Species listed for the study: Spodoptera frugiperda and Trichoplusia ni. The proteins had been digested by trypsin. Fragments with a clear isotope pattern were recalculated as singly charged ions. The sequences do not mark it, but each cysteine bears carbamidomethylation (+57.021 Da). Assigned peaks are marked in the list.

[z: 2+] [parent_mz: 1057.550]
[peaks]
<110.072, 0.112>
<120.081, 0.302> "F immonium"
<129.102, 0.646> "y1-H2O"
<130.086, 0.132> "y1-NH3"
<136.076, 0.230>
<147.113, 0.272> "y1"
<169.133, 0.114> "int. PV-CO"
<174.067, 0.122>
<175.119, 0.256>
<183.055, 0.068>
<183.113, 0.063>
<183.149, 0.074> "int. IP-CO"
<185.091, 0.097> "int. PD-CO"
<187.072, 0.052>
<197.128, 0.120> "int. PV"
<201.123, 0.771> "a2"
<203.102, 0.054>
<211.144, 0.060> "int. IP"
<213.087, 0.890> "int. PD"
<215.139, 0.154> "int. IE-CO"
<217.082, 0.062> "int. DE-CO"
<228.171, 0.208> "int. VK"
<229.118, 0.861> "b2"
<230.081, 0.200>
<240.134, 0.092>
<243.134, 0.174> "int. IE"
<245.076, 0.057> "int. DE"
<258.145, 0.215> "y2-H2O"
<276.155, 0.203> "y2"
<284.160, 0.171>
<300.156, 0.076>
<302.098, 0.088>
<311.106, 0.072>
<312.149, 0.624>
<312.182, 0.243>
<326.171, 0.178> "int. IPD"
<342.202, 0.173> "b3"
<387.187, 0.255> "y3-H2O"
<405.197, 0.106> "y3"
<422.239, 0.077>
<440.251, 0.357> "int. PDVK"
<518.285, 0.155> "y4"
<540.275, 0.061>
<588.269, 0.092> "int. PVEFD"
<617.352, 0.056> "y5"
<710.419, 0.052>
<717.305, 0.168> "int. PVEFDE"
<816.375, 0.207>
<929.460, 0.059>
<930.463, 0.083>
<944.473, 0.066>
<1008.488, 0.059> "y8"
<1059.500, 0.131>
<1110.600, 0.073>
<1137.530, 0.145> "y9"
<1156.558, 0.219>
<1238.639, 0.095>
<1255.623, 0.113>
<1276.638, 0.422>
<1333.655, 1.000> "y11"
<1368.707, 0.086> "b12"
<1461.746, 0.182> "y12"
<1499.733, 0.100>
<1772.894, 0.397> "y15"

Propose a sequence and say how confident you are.
  DIIPDVKPVEFDEVIEEK (almost certain, 99%)

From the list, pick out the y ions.
y1, y2, y3, y4, y5, y8, y9, y11, y12 and y15.

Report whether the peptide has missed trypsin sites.
No, none.

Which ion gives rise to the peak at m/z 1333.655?
m/z 1333.655: y11, the last 11 residues (PVEFDEVIEEK), charge 1+.